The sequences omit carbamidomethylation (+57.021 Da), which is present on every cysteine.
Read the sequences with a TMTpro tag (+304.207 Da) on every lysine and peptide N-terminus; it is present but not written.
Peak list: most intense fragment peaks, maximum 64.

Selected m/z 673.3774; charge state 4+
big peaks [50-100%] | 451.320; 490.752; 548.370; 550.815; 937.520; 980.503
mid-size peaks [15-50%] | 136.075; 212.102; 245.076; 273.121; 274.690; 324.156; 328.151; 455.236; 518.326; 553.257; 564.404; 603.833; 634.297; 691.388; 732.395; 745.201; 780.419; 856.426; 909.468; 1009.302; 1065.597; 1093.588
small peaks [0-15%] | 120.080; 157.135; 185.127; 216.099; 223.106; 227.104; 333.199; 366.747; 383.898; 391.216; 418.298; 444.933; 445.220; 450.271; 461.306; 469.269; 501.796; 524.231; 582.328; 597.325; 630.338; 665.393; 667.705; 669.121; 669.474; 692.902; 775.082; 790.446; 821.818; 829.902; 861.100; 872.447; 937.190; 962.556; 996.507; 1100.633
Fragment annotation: 451.320 is y1 | 548.370 is y2 | 274.690 is y2++ | 1100.633 is y7 | 550.815 is y7++ | 518.326 is b2 | 665.393 is b3 | 780.419 is b4 | 909.468 is b5 | 980.503 is b6 | 1093.588 is b7 | 790.446 is y12-H2O++ | 669.121 is precursor-NH3++++ | 324.156 is int EPP | 328.151 is int PET | 120.080 is imm. F
Match: NVFDEAILAALEPPETQPK - 0.99
Formula: C110[13C]14H198N24[15N]4O37; Calculated mass: 2689.4824 Da; Backbone bonds with an ion: 9 of 18; Measured neutral mass: 2689.480 Da

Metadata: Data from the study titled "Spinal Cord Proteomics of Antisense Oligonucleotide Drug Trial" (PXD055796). The sample under study is from Homo sapiens. Sample details: run type: fraction series; material: spinal cord tissue; extract: high-pH reversed-phase peptide fraction; fraction: 86. The peptides come from proteins digested with trypsin. Acquisition: HCD on Orbitrap Astral.